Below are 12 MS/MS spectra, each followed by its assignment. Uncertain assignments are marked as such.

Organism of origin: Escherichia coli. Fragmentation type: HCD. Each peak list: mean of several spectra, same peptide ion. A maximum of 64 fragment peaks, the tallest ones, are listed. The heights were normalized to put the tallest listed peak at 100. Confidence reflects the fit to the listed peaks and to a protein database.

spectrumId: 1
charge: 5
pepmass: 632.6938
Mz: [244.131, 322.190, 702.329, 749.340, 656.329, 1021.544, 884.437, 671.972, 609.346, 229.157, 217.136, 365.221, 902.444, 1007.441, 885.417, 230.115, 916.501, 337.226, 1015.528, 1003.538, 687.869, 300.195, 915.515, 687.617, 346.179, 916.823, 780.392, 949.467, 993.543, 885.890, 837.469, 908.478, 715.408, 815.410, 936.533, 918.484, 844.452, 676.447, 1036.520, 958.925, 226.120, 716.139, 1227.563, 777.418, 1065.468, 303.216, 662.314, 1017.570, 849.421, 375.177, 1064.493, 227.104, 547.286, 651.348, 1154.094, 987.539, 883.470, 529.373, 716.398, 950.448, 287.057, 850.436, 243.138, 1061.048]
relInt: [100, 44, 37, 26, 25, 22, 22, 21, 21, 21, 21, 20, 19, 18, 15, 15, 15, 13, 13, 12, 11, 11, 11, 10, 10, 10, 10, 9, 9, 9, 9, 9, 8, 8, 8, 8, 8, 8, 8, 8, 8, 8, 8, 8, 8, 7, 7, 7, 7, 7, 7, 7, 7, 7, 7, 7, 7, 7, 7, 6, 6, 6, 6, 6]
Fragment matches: y2 +KR = 303.22 | y4 +DE = 547.29 | y5 +D = 662.31 | y6 +S = 749.34 | y6^2 = 375.18 | y8 +SL = 949.47 | y9 +D = 1064.49 | y10 +Y = 1227.56 | y15^2 = 958.93 | y16^2 +P = 1007.44 | y16^3 = 671.97 | b6 = 702.33 | b7 +I = 815.41 | b8 +S = 902.44 | b9 +I = 1015.53 | b8-H2O = 884.44 | a9 = 987.54
Sequence: GMRELDISIMPFFEHEYDSLSDDEKR
Reliability: 99%
PTMs: none
Chemical formula: C137H207N35O47S2
Theoretical neutral mass: 3158.4325 Da
Bonds covered: 13 of 25
Taxon: Escherichia coli

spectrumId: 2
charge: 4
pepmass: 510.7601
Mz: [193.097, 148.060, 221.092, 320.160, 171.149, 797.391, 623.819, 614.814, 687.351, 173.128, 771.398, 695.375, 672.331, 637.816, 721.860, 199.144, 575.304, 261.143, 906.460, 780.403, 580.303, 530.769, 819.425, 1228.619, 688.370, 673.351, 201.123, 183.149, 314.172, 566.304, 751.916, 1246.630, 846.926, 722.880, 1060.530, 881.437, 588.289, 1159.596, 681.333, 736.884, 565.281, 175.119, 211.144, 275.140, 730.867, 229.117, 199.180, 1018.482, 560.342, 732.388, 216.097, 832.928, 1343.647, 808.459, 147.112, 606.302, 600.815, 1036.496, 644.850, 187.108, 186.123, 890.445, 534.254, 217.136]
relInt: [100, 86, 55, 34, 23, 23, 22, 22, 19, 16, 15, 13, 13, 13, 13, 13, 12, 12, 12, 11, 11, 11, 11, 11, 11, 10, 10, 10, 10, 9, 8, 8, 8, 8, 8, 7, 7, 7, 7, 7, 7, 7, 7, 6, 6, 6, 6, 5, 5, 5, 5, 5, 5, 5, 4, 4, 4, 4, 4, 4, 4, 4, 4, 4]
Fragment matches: y1 +E = 148.06 | y2 +I = 261.14 | b2 +GY = 221.09 | b3 +V = 320.16 | b5 +VD = 534.25 | b14^2 = 797.39 | b15^2 +V = 846.93 | b16^2 +S = 890.45 | b16-H2O^2 = 881.44 | a2 = 193.10 | int VV-CO = 171.15 | int SI-CO = 173.13 | int PL-CO = 183.15 | int GK = 186.12 | int VS = 187.11 | int VV = 199.14 | int SI = 201.12 | int PL = 211.14 | int VVD = 314.17
Sequence: GYVVDPLGKHHFENVSIE
Reliability: 90%
PTMs: none
Chemical formula: C93H138N24O28
Theoretical neutral mass: 2039.0112 Da
Bonds covered: 7 of 17
Taxon: Escherichia coli

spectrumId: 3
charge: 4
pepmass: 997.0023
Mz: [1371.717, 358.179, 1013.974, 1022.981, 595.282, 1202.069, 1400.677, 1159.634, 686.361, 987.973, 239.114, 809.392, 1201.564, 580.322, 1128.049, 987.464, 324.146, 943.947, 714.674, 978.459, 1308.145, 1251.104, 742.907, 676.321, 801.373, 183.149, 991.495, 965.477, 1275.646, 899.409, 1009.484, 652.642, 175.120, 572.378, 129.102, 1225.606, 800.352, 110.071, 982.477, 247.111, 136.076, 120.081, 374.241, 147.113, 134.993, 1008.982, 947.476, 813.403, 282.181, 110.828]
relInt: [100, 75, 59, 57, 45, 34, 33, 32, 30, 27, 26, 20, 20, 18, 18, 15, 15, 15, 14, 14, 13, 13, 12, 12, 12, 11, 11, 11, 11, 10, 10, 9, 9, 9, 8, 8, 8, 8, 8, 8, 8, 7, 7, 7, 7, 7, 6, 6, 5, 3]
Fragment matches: y1 +K = 147.11 | y3 +QV = 374.24 | y5 +VV = 572.38 | y10 = 1159.63 | y10^2 = 580.32 | y12 +PD = 1371.72 | y12^2 = 686.36 | y13^2 +L = 742.91 | b2 +HW = 324.15 | b7 = 809.39 | b16^2 = 943.95 | b17^2 +S = 987.46 | b18^2 +A = 1022.98 | b19^3 +P = 714.67 | b20^2 +L = 1128.05 | b21^2 +M[Oxidation] = 1201.56 | b22^2 +V = 1251.10 | y1-H2O = 129.10 | b17-H2O^2 = 978.46 | b18-H2O^2 = 1013.97 | int M[Oxidation]V = 247.11 | int APL = 282.18 | int PLM[Oxidation] = 358.18 | imm H = 110.07 | imm F = 120.08 | b17^2 13C = 987.97 | b21^2 13C = 1202.07
Sequence: HWLTVGDPAREFTM[Oxidation]TQSAPLM[Oxidation]VLPDPDEFVVVQVK
Reliability: 90%
PTMs: oxidation on M14 and oxidation on M21
Chemical formula: C180H278N44O54S2
Theoretical neutral mass: 3983.9801 Da
Bonds covered: 14 of 34

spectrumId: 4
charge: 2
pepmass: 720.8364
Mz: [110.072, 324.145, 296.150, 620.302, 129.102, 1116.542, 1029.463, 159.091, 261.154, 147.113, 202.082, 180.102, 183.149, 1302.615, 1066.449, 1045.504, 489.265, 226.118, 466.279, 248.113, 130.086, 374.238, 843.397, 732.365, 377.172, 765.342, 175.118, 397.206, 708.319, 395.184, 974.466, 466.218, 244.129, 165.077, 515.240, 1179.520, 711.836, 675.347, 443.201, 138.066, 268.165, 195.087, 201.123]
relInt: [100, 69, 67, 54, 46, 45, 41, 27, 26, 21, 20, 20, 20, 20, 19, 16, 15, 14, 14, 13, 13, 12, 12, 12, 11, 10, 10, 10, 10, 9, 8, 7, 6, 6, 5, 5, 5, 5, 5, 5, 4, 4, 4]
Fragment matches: y1 +K = 147.11 | y2 +N = 261.15 | y3 +L = 374.24 | y4 +D = 489.27 | y5 +W = 675.35 | y6 +G = 732.37 | b2 +HW = 324.15 | b3 +A = 395.18 | b4 +A = 466.22 | y1-H2O = 129.10 | y1-NH3 = 130.09 | y2-NH3 = 244.13 | y7-NH3 = 843.40 | y9-NH3 = 1029.46 | y9-NH3^2 = 515.24 | b3-H2O = 377.17 | a2 = 296.15 | p-H2O^2 = 711.84 | imm H = 110.07 | imm W = 159.09
Sequence: HWAAN[Deamidated]QGWDLNK
Reliability: 98%
PTMs: deamidation on N5
Chemical formula: C65H89N19O19
Theoretical neutral mass: 1439.6582 Da
Bonds covered: 9 of 11
Taxon: Escherichia coli

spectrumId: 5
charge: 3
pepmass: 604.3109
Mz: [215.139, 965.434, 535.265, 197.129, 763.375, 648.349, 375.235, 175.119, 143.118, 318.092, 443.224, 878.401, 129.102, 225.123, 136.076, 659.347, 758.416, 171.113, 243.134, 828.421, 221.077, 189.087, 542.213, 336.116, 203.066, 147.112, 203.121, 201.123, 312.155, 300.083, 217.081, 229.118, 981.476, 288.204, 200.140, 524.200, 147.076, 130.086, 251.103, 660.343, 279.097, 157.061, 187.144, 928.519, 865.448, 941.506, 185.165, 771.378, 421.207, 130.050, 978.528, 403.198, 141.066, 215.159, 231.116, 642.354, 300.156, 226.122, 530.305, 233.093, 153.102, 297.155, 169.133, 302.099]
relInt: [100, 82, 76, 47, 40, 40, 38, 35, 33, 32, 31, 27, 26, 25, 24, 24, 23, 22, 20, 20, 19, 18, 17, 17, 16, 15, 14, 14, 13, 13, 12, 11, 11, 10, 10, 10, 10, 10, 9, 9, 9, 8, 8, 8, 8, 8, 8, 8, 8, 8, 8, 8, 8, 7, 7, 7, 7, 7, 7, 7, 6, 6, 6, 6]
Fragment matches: y1 +Q = 147.08 | y5 = 443.22 | y7 +AK = 642.35 | y9 +GE = 828.42 | y10 +I = 941.51 | b2 +GL = 171.11 | b3 +E = 300.16 | y1-NH3 = 130.05 | b2-H2O = 153.10 | a2 = 143.12
Sequence: GLEAGDEVVIGEAKPGAAQ
Reliability: 90%
PTMs: none
Chemical formula: C77H127N21O29
Theoretical neutral mass: 1809.9109 Da
Bonds covered: 7 of 18
Taxon: Escherichia coli

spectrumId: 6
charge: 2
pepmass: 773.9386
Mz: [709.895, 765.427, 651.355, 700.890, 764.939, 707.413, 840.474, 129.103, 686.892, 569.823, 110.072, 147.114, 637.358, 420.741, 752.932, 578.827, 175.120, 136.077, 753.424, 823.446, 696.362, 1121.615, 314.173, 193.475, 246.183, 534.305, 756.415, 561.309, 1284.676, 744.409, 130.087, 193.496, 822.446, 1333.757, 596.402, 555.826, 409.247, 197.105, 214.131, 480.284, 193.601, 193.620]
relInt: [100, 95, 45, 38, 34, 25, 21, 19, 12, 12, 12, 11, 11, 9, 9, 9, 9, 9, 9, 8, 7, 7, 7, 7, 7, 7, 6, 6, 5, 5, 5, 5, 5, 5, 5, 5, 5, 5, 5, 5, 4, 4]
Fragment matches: y1 +K = 147.11 | y2 +V = 246.18 | y3 +Y = 409.25 | y4 +A = 480.28 | y6 +VQ = 707.41 | y7 +D = 822.45 | y11 = 1333.76 | b2 +GR = 214.13 | b5 +ILR = 596.40 | b7 +ED = 840.47 | b7^2 = 420.74 | b9^2 +VQ = 534.31 | b10^2 +A = 569.82 | b11^2 +Y = 651.36 | b12^2 +V = 700.89 | y1-H2O = 129.10 | y1-NH3 = 130.09 | b2-NH3 = 197.11 | b7-NH3 = 823.45 | b10-NH3 = 1121.62 | b10-NH3^2 = 561.31 | b11-NH3 = 1284.68 | p-H2O^2 = 764.94 | p-NH3^2 = 765.43 | imm Y = 136.08
Sequence: GRILREDVQAYVK
Reliability: 99%
PTMs: none
Chemical formula: C68H115N21O20
Theoretical neutral mass: 1545.8627 Da
Bonds covered: 8 of 12
Taxon: Escherichia coli

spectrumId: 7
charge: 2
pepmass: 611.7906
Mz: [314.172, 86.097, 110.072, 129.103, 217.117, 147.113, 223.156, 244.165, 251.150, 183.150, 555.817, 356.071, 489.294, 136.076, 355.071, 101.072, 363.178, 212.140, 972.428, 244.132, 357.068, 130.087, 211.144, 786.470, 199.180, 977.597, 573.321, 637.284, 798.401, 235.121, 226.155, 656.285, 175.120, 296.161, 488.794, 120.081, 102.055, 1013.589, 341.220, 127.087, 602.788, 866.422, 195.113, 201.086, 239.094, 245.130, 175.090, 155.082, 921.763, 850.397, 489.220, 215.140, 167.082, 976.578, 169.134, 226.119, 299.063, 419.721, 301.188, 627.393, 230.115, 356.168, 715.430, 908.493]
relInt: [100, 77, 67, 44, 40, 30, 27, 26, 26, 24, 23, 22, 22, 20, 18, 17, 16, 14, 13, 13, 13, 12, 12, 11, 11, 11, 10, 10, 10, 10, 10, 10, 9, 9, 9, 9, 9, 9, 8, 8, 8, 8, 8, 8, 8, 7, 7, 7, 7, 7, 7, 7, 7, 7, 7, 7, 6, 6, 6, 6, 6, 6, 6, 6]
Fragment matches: y1 +K = 147.11 | y5 = 637.28 | y8 +TFS = 972.43 | b2 +HL = 251.15 | y1-H2O = 129.10 | y1-NH3 = 130.09 | y2-H2O = 244.13 | a2 = 223.16 | p-H2O^2 = 602.79 | imm L/I = 86.10 | imm H = 110.07 | imm F = 120.08 | imm Y = 136.08
Sequence: HLTFSPDYDK
Reliability: 90%
PTMs: none
Chemical formula: C56H79N13O18
Theoretical neutral mass: 1221.5666 Da
Bonds covered: 3 of 9

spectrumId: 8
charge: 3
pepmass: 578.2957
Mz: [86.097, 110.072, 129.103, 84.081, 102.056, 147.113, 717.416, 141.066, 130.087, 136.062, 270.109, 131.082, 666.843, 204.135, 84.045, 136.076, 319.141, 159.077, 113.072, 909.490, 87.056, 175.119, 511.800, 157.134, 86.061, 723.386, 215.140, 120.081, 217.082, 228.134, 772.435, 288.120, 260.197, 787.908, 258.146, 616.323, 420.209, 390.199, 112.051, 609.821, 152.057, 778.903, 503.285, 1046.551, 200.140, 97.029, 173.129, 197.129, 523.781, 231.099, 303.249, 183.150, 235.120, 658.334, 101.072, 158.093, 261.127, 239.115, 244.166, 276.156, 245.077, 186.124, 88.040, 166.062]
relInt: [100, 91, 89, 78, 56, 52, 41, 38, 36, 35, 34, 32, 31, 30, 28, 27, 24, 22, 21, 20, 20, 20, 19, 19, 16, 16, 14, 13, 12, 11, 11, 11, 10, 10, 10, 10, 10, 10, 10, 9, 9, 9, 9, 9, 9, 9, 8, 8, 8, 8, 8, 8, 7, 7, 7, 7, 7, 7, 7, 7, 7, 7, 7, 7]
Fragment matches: y1 +K = 147.11 | y2 +G = 204.14 | y4 +SE = 420.21 | y7 +RPV = 772.44 | y8 +H = 909.49 | y9 +H = 1046.55 | y9^2 = 523.78 | y11^2 +AT = 609.82 | y12^2 +N = 666.84 | y13^2 +L = 723.39 | y14^2 +E = 787.91 | b2 +GT = 159.08 | b3 +E = 288.12 | y1-H2O = 129.10 | y1-NH3 = 130.09 | y2-H2O = 186.12 | y12-NH3^2 = 658.33 | y14-H2O^2 = 778.90 | b2-H2O = 141.07 | b3-H2O = 270.11 | a2 = 131.08 | int PV = 197.13 | int LN-CO = 200.14 | int SE = 217.08 | int LN = 228.13 | int TE = 231.10 | int TH = 239.12 | imm E-H2O = 84.05 | imm K-NH3 = 84.08 | imm L/I = 86.10 | imm N = 87.06 | imm E = 102.06 | imm H = 110.07
Sequence: GTELNATHHRPVSEGK
Reliability: 99%
PTMs: none
Chemical formula: C72H117N25O25
Theoretical neutral mass: 1731.8652 Da
Bonds covered: 10 of 15
Taxon: Escherichia coli

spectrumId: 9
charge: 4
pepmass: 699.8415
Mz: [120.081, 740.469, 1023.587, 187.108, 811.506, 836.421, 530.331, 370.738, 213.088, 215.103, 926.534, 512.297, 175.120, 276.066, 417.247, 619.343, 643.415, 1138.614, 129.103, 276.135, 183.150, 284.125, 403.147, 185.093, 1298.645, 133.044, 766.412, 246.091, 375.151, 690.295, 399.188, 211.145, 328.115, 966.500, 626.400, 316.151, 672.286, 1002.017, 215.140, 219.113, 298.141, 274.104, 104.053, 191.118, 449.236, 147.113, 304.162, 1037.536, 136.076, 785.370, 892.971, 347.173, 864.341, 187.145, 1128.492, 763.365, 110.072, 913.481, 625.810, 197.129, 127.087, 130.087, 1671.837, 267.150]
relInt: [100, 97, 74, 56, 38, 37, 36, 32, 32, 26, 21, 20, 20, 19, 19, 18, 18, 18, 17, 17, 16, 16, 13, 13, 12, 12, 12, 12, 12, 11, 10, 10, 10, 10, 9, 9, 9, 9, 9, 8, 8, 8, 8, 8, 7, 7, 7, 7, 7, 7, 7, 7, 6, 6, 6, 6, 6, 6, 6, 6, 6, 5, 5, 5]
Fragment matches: y1 +K = 147.11 | y5 = 449.24 | y7 +GL = 619.34 | y8 +F = 766.41 | y9 +F = 913.48 | b11 = 1128.49 | y1-H2O = 129.10 | y1-NH3 = 130.09 | y2-NH3 = 187.11 | int VAVF = 417.25 | imm M = 104.05 | imm H = 110.07 | imm F = 120.08 | imm C(cam) = 133.04
Sequence: GIASMHC[Carbamidomethyl]SANVGEKGDVAVFFGLSGTGK
Reliability: 60%

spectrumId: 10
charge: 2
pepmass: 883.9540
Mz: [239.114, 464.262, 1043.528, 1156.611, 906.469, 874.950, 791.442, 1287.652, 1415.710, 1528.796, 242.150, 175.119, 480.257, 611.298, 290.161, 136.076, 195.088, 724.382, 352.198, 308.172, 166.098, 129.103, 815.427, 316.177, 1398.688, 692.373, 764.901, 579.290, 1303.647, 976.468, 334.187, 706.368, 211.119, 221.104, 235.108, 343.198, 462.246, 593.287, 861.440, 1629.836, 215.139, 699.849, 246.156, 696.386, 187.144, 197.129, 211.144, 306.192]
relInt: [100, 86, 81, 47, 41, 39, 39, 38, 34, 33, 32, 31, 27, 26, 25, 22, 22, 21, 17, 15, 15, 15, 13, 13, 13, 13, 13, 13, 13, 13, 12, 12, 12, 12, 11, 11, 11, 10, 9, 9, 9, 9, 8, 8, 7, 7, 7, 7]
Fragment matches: y1 +R = 175.12 | y2 +A = 246.16 | y4 +AF = 464.26 | y5 +D = 579.29 | y6 +L = 692.37 | y7 +V = 791.44 | y8 +D = 906.47 | y9 +H = 1043.53 | y10 +L = 1156.61 | y11 +M = 1287.65 | y12 +Q = 1415.71 | y13 +I = 1528.80 | y13^2 = 764.90 | y14 +T = 1629.84 | y14^2 = 815.43 | b2 +HT = 239.11 | b3 +I = 352.20 | b4 +Q = 480.26 | b5 +M = 611.30 | b6 +L = 724.38 | b7 +H = 861.44 | b8 +D = 976.47 | b11 +VLD = 1303.65 | y12-NH3 = 1398.69 | y12-NH3^2 = 699.85 | b2-H2O = 221.10 | b3-H2O = 334.19 | b4-H2O = 462.25 | b5-H2O = 593.29 | b6-H2O = 706.37 | a2 = 211.12 | a6 = 696.39 | p-H2O^2 = 874.95 | int TI-CO = 187.14 | int TI-H2O = 197.13 | int TI = 215.14 | int IQ = 242.15 | int TIQ = 343.20
Sequence: HTIQMLHDVLDAFAR
Reliability: 99%
PTMs: none
Chemical formula: C78H123N23O22S
Theoretical neutral mass: 1765.8934 Da
Bonds covered: 13 of 14
Taxon: Escherichia coli

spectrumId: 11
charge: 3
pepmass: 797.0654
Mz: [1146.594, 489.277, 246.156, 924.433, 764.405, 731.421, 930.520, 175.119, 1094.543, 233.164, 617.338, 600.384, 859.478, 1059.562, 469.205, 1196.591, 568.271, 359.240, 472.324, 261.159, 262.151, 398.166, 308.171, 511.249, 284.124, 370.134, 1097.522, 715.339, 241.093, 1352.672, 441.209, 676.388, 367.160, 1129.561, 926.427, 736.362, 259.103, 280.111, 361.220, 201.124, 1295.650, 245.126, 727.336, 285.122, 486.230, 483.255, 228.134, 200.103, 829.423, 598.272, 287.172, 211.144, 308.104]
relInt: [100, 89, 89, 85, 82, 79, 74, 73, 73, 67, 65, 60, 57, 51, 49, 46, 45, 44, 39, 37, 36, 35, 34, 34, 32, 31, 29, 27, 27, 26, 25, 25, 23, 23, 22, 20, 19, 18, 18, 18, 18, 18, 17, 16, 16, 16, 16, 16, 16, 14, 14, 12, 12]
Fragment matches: y1 +R = 175.12 | y2 +A = 246.16 | y3 +I = 359.24 | y4 +L = 472.32 | y5 +Q = 600.38 | y6 +M = 731.42 | y7 +Q = 859.48 | y8 +A = 930.52 | y9 +E = 1059.56 | y10 +S = 1146.59 | b3 +GNS = 259.10 | b6 +AGV = 486.23 | b9 +VFP = 829.42 | y10-NH3 = 1129.56 | y13-H2O^2 = 736.36 | b3-H2O = 241.09 | b5-NH3 = 370.13 | b6-NH3 = 469.21 | b7-NH3 = 568.27 | b8-NH3 = 715.34 | int AQ = 200.10 | int LS = 201.12 | int AGV = 228.13 | int FP = 245.13 | int PAD = 284.12
Sequence: GNSAGVVFPADN[Deamidated]LSEAQMQLIAR
Reliability: 95%
Lower-ranked matches: GN[Deamidated]SAGVVFPADNLSEAQMQLIAR (confidence 5%)
The fragments leave the site open.
PTMs: deamidation on N12
Chemical formula: C102H165N29O35S
Theoretical neutral mass: 2388.1744 Da
Bonds covered: 13 of 22
Taxon: Escherichia coli

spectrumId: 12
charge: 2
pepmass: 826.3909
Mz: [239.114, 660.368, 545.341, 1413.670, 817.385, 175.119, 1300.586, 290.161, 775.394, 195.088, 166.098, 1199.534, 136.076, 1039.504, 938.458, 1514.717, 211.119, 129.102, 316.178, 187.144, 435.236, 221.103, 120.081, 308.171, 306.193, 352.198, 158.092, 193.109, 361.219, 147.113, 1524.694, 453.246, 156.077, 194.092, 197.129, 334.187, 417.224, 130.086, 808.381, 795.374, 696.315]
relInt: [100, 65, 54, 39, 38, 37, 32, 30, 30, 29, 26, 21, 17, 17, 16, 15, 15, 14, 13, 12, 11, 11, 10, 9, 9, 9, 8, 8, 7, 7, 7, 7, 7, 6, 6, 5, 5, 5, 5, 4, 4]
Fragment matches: y1 +R = 175.12 | y3 +SV = 361.22 | y5 +LA = 545.34 | y6 +D = 660.37 | y7 +N[Deamidated] = 775.39 | y8 +Y = 938.46 | y9 +T = 1039.50 | y10 +C[Carbamidomethyl] = 1199.53 | y11 +T = 1300.59 | y12 +L = 1413.67 | y13 +T = 1514.72 | b2 +HT = 239.11 | b3 +L = 352.20 | b4 +T = 453.25 | y1-NH3 = 158.09 | b2-H2O = 221.10 | b3-H2O = 334.19 | b4-H2O = 435.24 | b6-H2O = 696.32 | a2 = 211.12 | p-H2O^2 = 817.39 | imm Y = 136.08
Sequence: HTLTC[Carbamidomethyl]TYN[Deamidated]DLASVR
Reliability: 99%
PTMs: carbamidomethylation on C5 and deamidation on N8
Chemical formula: C69H110N20O25S
Theoretical neutral mass: 1650.7672 Da
Bonds covered: 11 of 13